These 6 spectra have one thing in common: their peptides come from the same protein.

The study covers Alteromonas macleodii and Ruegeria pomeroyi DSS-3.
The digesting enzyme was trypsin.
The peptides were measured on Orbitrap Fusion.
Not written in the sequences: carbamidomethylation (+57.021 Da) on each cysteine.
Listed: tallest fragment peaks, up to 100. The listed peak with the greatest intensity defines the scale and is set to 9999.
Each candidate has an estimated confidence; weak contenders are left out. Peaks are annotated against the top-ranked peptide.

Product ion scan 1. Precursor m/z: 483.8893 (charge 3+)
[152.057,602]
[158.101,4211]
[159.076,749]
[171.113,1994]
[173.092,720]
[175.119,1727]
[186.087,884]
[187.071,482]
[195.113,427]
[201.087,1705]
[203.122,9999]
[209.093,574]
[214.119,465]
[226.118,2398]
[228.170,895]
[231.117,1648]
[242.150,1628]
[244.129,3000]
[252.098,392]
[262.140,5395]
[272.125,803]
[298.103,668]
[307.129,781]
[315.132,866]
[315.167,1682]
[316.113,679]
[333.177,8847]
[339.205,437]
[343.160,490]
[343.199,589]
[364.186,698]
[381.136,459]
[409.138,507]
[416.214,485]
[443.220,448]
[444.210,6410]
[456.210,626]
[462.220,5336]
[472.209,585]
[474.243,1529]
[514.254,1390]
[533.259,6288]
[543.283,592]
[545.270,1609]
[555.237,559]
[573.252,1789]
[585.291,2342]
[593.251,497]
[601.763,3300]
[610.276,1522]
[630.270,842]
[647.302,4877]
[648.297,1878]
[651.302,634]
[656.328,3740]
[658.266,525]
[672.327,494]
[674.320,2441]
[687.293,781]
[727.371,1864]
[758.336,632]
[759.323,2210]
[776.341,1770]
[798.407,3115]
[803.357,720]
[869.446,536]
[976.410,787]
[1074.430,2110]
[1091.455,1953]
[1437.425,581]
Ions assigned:
262.140,y2+ +DK
333.177,y3+ +A
462.220,y4+ +E
533.259,y5+ +A
647.302,y6+ +N
776.341,y7+ +E
976.410,y9+ +AE
1091.455,y10+ +D
610.276,y11++ +K
231.117,b2+ +MV
474.243,b4+ +KD
545.270,b5+ +A
674.320,b6+ +E
803.357,b7+ +E
244.129,y2-H2O+
315.167,y3-H2O+
444.210,y4-H2O+
630.270,y6-NH3+
758.336,y7-H2O+
759.323,y7-NH3+
1074.430,y10-NH3+
601.763,y11-NH3++
651.302,y12-NH3++
203.122,a2+
159.076,int. DA-CO
173.092,int. AE-CO
186.087,int. NA
187.071,int. DA
201.087,int. AE
228.170,int. VK
272.125,int. AEA
298.103,int. DAE-H2O
315.132,int. ENA
316.113,int. DAE
343.199,int. VKD
What it could be:
- MVKDAEENAEADK (99%)
Likely also present: VAAAAAAMHR, 2+, precursor 484.76. Ions: b2+ 171.113, y1+ 175.119, b3+ 242.150, y3+ 443.220, y4+ 514.254, y5+ 585.291, y6+ 656.328, y7+ 727.371, y8+ 798.407, y9+ 869.446

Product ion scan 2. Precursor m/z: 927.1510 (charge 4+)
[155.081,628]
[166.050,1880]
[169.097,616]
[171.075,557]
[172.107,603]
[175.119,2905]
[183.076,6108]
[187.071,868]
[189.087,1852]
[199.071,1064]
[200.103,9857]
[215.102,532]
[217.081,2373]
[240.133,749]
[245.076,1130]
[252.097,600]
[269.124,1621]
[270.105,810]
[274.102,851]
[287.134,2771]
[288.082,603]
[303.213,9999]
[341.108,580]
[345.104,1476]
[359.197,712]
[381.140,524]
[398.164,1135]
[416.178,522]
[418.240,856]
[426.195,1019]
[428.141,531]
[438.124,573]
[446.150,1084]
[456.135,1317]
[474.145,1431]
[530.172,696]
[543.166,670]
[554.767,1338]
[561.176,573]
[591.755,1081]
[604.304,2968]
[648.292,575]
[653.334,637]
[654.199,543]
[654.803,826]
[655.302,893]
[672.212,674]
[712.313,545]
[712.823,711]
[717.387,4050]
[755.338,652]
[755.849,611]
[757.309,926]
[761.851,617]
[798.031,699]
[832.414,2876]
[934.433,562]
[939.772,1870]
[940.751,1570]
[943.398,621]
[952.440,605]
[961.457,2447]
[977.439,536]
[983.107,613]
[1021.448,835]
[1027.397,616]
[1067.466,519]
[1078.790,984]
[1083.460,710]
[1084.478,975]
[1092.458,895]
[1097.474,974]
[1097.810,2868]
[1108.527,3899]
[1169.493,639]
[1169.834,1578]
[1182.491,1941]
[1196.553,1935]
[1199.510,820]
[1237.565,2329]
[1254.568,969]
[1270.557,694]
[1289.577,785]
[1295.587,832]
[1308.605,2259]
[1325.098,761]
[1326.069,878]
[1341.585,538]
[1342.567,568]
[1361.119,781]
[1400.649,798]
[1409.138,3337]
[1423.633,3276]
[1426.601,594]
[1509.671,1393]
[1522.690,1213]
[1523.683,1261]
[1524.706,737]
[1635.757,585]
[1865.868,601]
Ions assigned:
175.119,y1+ +R
303.213,y2+ +K
418.240,y3+ +D
604.304,y5+ +GE
717.387,y6+ +L
359.197,y6++
832.414,y7+ +D
961.457,y8+ +E
1108.527,y9+ +F
554.767,y9++
1237.565,y10+ +E
1308.605,y11+ +A
654.803,y11++
1423.633,y12+ +D
712.313,y12++
1522.690,y13+ +V
761.851,y13++
1196.553,y21++
798.031,y21+++
1289.577,y23++ +AD
1325.098,y24++ +A
1409.138,y26++ +PA
939.772,y26+++
1097.474,y31+++
1169.493,y33+++ +SE
200.103,b2+ +AQ
287.134,b3+ +S
416.178,b4+ +E
1092.458,b22++
1199.510,b24++ +VD
183.076,b2-NH3+
269.124,b3-H2O+
270.105,b3-NH3+
398.164,b4-H2O+
1027.397,b21-NH3++
172.107,a2+
169.097,int. PA
187.071,int. EG
189.087,int. SE-CO
199.071,int. SE-H2O
215.102,int. VD
217.081,int. SE
240.133,int. PAA
245.076,int. DE
274.102,int. SEG
288.082,int. GDD
345.104,int. GGDD
426.195,int. PAAAD
530.172,int. PSDDD
655.302,y11++ isotope
1097.810,y31+++ isotope
1169.834,y33+++ isotope
1523.683,y13+ isotope
What it could be:
- AQSEGGDDEPAAADARPSDDDIVDAEFEDLGEDKR (99%)

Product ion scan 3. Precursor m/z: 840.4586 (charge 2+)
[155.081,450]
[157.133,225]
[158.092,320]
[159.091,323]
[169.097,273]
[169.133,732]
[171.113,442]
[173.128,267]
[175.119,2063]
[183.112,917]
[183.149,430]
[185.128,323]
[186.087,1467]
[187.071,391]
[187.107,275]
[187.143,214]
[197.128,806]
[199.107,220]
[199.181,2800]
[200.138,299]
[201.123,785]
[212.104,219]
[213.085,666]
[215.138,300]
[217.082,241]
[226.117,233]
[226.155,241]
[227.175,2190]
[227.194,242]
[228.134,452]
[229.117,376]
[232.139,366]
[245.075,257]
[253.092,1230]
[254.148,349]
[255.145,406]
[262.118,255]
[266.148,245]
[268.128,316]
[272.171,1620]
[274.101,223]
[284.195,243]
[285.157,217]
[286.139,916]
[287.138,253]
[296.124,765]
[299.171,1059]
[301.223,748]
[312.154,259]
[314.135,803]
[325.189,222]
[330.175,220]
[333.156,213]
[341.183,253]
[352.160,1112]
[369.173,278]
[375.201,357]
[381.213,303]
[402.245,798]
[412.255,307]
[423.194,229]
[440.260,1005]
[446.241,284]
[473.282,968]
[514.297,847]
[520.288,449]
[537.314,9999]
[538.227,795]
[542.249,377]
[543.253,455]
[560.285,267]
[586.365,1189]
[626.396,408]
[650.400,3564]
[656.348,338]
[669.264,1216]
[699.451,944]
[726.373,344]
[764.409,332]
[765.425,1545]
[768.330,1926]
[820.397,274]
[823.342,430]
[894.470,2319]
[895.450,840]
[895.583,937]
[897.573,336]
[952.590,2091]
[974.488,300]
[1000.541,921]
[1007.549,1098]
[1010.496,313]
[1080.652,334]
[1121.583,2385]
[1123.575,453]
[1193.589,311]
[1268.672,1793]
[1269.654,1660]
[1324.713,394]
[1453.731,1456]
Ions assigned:
175.119,y1+ +R
272.171,y2+ +P
440.260,y4+ +PA
537.314,y5+ +P
650.400,y6+ +I
765.425,y7+ +D
894.470,y8+ +E
1007.549,y9+ +L
1121.583,y10+ +N
1268.672,y11+ +F
1453.731,y13+ +GQ
227.175,b2+ +IL
284.195,b3+ +G
412.255,b4+ +Q
158.092,y1-NH3+
255.145,y2-NH3+
520.288,y5-NH3+
656.348,b6-NH3+
199.181,a2+
169.097,int. PA
171.113,int. LG
186.087,int. GQ
200.138,int. NL-CO
201.123,int. DI-CO
217.082,int. ED-CO
228.134,int. NL
229.117,int. DI
245.075,int. ED
262.118,int. FN
266.148,int. PPA
299.171,int. LGQ
333.156,int. GQF
375.201,int. FNL
446.241,int. LGQF
What it could be:
- ILGQFNLEDIPPAPR (99%)
Likely also present: DHVADMVPDTIDEQGPVIIAGIGR, 3+, precursor 840.09. Ions: y2+ 232.139, b2+ 253.092, b3+ 352.160, y4+ 402.245, y5+ 473.282, b5+ 538.227, y6+ 586.365, b6+ 669.264, y7+ 699.451, b7+ 768.330, y10+ 952.590, y11+ 1080.652, y13+ 1324.713

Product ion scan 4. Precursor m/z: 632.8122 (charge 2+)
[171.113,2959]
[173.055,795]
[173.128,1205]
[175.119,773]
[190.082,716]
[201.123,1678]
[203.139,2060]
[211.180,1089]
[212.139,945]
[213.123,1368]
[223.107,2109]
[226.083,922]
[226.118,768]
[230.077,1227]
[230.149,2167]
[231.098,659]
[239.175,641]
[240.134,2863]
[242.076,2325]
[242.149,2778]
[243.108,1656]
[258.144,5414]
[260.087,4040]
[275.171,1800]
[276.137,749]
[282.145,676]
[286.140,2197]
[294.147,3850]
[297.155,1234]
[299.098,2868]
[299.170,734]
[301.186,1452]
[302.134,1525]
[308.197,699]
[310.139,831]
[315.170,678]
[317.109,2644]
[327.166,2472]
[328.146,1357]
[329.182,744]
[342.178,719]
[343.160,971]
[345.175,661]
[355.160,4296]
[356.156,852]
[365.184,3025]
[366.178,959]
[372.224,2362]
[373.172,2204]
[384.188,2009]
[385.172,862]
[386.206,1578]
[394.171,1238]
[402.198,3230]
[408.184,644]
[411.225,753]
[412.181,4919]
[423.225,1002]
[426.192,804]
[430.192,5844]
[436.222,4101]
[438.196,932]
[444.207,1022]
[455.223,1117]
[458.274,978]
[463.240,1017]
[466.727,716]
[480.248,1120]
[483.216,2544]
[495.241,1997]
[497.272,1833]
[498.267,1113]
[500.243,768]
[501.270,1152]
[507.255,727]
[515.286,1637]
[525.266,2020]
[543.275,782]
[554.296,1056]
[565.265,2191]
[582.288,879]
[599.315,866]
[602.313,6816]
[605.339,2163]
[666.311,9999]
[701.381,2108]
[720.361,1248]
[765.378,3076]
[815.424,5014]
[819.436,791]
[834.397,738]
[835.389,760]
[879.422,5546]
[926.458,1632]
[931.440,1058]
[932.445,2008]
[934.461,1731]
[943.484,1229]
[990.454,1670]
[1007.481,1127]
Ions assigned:
294.147,y2+ +M(+15.99)K
365.184,y3+ +A
436.222,y4+ +A
565.265,y5+ +E
666.311,y6+ +T
765.378,y7+ +V
879.422,y8+ +N
1007.481,y9+ +Q
258.144,b3+ +SGL
386.206,b4+ +Q
500.243,b5+ +N
599.315,b6+ +V
276.137,y2-H2O+
301.186,y3-CH4SO+
372.224,y4-CH4SO+
501.270,y5-CH4SO+
602.313,y6-CH4SO+
701.381,y7-CH4SO+
815.424,y8-CH4SO+
943.484,y9-CH4SO+
990.454,y9-NH3+
495.241,y9-H2O++
240.134,b3-H2O+
483.216,b5-NH3+
582.288,b6-NH3+
230.149,a3+
299.170,int. GLQ
302.134,int. TEA
342.178,int. QNV
373.172,int. TEAA
444.207,int. NVTE
What it could be:
- SGLQNVTEAAM(+15.99)K (99%)

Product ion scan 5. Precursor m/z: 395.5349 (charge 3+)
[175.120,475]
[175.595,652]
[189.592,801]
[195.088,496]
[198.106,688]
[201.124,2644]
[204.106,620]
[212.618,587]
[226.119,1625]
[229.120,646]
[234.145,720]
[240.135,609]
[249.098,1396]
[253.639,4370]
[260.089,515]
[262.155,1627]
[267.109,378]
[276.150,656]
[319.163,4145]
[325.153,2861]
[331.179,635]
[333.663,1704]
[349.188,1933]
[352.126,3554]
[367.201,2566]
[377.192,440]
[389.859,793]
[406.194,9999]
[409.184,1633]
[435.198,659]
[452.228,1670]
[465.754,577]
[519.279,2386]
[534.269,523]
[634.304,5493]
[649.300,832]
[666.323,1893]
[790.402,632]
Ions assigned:
319.163,y3+ +GDK
406.194,y4+ +S
519.279,y5+ +L
634.304,y6+ +D
790.402,y8+ +GV
198.106,b3++ +KEH
452.228,b4+ +G
276.150,b5++ +V
666.323,b6+ +D
333.663,b6++
195.088,y4-NH3++
240.135,b2-H2O+
377.192,b3-H2O+
189.592,b3-NH3++
435.198,b4-NH3+
534.269,b5-NH3+
649.300,b6-NH3+
325.153,b6-NH3++
389.859,parent-NH3+++
201.124,int. LS
229.120,int. DL
249.098,int. EH-H2O
260.089,int. SGD
267.109,int. EH
409.184,int. HGVD
What it could be:
- KEHGVDLSGDK (99%)

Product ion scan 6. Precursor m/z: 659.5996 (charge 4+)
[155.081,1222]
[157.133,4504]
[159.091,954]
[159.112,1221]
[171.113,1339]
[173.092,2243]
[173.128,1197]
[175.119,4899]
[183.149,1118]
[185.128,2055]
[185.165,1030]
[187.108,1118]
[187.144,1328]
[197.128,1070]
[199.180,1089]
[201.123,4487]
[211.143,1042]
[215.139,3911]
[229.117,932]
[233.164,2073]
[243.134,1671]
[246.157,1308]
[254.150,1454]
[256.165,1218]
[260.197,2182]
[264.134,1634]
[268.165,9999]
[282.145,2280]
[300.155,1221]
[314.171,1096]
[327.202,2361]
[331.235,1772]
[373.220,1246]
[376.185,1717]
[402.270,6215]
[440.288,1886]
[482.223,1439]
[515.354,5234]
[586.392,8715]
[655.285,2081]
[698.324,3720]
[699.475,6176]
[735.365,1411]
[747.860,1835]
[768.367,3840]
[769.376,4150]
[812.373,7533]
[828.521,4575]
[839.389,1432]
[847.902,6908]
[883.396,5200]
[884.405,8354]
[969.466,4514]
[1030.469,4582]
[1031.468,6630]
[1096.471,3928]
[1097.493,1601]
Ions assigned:
260.197,y2+ +LK
331.235,y3+ +A
402.270,y4+ +A
515.354,y5+ +I
586.392,y6+ +A
699.475,y7+ +L
828.521,y8+ +E
187.108,b2+ +SV
698.324,b13++
747.860,b14++ +V
812.373,b15++ +E
847.902,b16++ +A
482.223,b9-H2O++
839.389,b16-NH3++
159.112,a2+
256.165,int. AIA
282.145,int. PTT-H2O
300.155,int. PTT
314.171,int. EAI
327.202,int. AIAA
What it could be:
- SVEEHGDKVDPTTVEAIELAIAALK (99%)
Likely also present: ATLFDLFDMSR, 2+, precursor 658.32. Ions: b2+ 173.092, y1+ 175.119, y5+ 655.285, y6+ 768.367, y7+ 883.396, y8+ 1030.469

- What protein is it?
  Chaperone protein DnaK (dnaK, Q5LWJ6, Ruegeria pomeroyi).

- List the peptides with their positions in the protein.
  KEHGVDLSGDK (240-250), ILGQFNLEDIPPAPR (448-462), MVKDAEENAEADK (510-522), SVEEHGDKVDPTTVEAIELAIAALK (544-568), SGLQNVTEAAMK (583-594), AQSEGGDDEPAAADARPSDDDIVDAEFEDLGEDKR (602-636).

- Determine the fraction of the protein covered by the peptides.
  That is 111 of 637 residues, so 17%.